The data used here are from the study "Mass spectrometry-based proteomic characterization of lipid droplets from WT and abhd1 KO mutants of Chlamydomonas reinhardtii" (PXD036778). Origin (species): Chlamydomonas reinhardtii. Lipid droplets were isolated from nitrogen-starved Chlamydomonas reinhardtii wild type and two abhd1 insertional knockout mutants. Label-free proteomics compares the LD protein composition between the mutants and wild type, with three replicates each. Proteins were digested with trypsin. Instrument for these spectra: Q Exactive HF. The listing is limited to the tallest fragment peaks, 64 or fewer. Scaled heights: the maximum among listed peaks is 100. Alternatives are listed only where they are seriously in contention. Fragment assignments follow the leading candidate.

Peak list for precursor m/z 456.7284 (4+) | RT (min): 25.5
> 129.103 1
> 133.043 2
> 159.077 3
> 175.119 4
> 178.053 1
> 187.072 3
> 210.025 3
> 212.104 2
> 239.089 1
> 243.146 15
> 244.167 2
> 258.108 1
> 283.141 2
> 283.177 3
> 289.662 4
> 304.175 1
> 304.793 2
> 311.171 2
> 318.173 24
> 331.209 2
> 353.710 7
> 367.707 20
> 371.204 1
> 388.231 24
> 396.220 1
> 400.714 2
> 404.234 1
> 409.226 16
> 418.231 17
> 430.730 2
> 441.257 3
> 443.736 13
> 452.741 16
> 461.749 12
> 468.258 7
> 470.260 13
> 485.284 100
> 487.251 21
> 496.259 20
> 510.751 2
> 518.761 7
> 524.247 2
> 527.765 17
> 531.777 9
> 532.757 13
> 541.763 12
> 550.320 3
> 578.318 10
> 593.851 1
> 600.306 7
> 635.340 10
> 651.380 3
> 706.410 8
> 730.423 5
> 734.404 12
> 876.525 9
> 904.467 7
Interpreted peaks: 175.119 [y1] | 331.209 [y3] | 388.231 [y4] | 485.284 [y5] | 243.146 [y5(2+)] | 600.306 [y6] | 441.257 [b4] | 578.318 [b5] | 289.662 [b5(2+)] | 635.340 [b6] | 318.173 [b6(2+)] | 734.404 [b7] | 367.707 [b7(2+)] | 418.231 [b8(2+)] | 461.749 [b9(2+)] | 541.763 [b10(2+)] | 371.204 [y4-17] | 468.258 [y5-17] | 409.226 [b8-18(2+)] | 452.741 [b9-18(2+)] | 532.757 [b10-18(2+)] | 550.320 [a5] | 706.410 [a7] | 159.077 [internal AD-28] | 187.072 [internal AD] | 212.104 [internal PGG] | 258.108 [internal AAD] | 311.171 [internal PGGV] | 133.043 [imm. C(cam)]
Peptide: RLGNHGVTSC[Carbamidomethyl]AADPGGVR
Certainty: very strong, 99%
Modifications: carbamidomethylation on C10 | Calculated monoisotopic mass: 1822.8857 Da | Error: -0.6 ppm | Explained intensity: 69% | Bonds covered: 12 of 17 | From protein: Uncharacterized protein (CHLRE_16g685400v5, A8ISA5) | Protein's organism: Chlamydomonas reinhardtii | Precursor neutral mass: 1822.884 Da